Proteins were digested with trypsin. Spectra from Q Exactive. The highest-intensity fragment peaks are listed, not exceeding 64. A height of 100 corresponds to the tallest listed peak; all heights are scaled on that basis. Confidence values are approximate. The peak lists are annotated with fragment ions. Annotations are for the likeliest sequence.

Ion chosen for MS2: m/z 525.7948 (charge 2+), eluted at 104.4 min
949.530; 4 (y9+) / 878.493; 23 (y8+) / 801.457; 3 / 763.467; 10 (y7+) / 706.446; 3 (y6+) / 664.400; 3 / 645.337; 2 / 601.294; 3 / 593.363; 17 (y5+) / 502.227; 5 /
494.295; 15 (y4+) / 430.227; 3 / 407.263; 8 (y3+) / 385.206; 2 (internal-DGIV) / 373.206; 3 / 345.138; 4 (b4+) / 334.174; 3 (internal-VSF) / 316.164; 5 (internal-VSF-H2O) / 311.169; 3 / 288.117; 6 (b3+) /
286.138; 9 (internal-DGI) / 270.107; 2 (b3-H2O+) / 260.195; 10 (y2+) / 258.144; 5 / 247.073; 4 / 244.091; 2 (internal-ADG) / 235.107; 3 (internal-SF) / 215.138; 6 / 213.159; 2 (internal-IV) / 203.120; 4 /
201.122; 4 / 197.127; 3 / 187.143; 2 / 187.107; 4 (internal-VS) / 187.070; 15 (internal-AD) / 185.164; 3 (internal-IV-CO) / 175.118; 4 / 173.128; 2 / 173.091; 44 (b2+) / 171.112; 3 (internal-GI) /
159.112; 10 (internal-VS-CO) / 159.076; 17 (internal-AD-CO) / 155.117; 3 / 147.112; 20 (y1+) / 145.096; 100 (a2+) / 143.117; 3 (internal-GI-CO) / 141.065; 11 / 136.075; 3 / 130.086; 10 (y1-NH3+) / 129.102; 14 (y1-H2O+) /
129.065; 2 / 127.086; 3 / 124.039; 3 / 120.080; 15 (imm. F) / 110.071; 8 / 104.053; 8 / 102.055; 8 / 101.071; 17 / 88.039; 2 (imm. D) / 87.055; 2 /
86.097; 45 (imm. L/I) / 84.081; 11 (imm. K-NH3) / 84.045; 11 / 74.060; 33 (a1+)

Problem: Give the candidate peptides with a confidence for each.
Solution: TADGIVSFLK [99%]

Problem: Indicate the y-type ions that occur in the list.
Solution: y1, y2, y3, y4, y5, y6, y7, y8 and y9.

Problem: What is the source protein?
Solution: Protein disulfide-isomerase (PDIA3, A0A671XUZ4), residues 113 to 122.